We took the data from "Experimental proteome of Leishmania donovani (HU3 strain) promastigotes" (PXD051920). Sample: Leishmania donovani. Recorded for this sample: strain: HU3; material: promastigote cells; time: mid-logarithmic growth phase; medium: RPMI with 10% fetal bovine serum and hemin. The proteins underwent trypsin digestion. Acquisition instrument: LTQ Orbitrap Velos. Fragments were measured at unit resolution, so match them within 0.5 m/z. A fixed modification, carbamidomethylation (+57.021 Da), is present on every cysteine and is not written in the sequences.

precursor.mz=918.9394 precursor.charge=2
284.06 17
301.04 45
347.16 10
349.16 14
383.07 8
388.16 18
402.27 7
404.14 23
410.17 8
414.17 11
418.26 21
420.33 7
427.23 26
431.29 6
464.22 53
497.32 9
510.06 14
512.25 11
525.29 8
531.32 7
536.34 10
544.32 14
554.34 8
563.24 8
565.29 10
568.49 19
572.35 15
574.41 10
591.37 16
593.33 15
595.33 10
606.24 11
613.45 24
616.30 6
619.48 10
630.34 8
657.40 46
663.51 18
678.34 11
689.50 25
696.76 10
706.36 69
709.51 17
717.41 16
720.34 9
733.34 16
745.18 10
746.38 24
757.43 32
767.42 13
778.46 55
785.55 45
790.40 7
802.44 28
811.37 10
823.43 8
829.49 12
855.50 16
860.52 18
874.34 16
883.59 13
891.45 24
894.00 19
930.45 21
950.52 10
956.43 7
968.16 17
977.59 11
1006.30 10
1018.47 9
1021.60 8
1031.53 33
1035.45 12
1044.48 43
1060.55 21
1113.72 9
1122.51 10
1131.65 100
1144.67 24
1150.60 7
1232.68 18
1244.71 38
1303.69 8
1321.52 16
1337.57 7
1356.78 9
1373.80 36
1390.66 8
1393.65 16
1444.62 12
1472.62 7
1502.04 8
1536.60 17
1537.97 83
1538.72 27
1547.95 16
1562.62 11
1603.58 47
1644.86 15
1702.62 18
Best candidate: YHYEISHETCVALSK
Confidence in the match: 99%
Lower-ranked matches: none
Error: +7.1 ppm
Bond coverage: 9 of 14
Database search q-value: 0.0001
Source protein: Voltage-dependent anion-selective channel, putative (CGC20_37120, A0A3S5H503)
Species: Leishmania donovani
Measured neutral mass: 1835.864 Da
Peaks accounted for:
y3: 347.16
y4: 418.26
y7: 778.46
y9: 1044.48
y10: 1131.65
y11: 1244.71
y12: 1373.80
b2: 301.04
b3: 464.22
b4: 593.33
b5: 706.36
b7: 930.45
b12-H2O: 1472.62
a4: 565.29
a5: 678.34